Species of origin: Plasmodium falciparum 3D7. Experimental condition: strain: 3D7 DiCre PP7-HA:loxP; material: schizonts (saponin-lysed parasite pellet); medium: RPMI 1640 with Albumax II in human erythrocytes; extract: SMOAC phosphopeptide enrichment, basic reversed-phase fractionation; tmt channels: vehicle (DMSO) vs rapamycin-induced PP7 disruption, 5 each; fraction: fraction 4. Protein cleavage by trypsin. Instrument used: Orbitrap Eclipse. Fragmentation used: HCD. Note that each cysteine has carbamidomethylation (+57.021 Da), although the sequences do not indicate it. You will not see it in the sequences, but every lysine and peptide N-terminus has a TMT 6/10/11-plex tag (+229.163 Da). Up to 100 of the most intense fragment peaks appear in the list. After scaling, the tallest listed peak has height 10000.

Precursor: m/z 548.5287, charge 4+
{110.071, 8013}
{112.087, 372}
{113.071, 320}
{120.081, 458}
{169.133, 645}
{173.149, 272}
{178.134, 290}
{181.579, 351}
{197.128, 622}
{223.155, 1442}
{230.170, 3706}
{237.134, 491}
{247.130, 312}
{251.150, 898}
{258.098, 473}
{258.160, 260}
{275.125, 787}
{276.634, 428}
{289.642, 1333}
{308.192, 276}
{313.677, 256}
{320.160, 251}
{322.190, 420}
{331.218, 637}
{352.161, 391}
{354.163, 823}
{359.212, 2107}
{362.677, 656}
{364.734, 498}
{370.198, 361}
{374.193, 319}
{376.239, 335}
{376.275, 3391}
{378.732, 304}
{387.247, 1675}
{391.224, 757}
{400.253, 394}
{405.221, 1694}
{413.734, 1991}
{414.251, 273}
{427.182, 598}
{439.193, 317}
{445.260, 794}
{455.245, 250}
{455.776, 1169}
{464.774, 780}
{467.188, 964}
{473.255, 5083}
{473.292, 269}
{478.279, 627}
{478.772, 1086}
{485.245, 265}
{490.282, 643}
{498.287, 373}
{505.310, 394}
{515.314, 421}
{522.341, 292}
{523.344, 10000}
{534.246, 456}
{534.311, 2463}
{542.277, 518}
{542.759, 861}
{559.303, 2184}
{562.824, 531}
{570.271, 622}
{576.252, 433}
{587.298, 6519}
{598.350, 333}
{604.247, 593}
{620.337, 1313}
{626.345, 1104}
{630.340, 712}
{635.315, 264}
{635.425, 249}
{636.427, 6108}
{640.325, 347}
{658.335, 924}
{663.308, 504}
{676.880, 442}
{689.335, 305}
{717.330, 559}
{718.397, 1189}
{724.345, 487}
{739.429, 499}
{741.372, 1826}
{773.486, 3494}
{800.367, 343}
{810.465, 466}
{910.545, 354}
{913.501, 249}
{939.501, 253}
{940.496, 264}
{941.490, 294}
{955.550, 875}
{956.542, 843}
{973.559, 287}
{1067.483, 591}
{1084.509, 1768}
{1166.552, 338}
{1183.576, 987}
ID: ENNAT[+79.9663]LDDVHHIFK
Confidence in the match: 0.99
Modifications: phosphorylation on T5
Calculated mass: 2190.0876 Da
Intensity explained: 68%
Backbone bonds with an ion: 13 of 13
From protein: Uncharacterized protein (PF3D7_1318700, Q8IEC9)
Residues: 334-347
Organism: Plasmodium falciparum
Order not shown by the fragments: none
Identified fragments:
y1 376.275
y2 523.344
y3 636.427
y4 773.486
y4 2+ 387.247
y5 910.545
y5 2+ 455.776
y6 2+ 505.310
y7 2+ 562.824
y8 2+ 620.337
y9 2+ 676.880
b1 359.212
b2 473.255
b3 587.298
b4 658.335
y4-NH3 2+ 378.732
y10-H3PO4 2+ 718.397
b2-H2O 455.245
b3-NH3 570.271
b4-H2O 640.325
b5-H3PO4 741.372
b8-H3PO4 1084.509
b9-H3PO4 1183.576
a1 331.218
a2 445.260
a3 559.303
a4 630.340
int(HI-CO) 223.155
int(VH) 237.134
int(HH-CO) 247.130
int(HI) 251.150
int(HH) 275.125
int(DVH) 352.161
int(VHH) 374.193
int(DDVH) 467.188
imm H 110.071
imm F 120.081
cleaved tag 230.170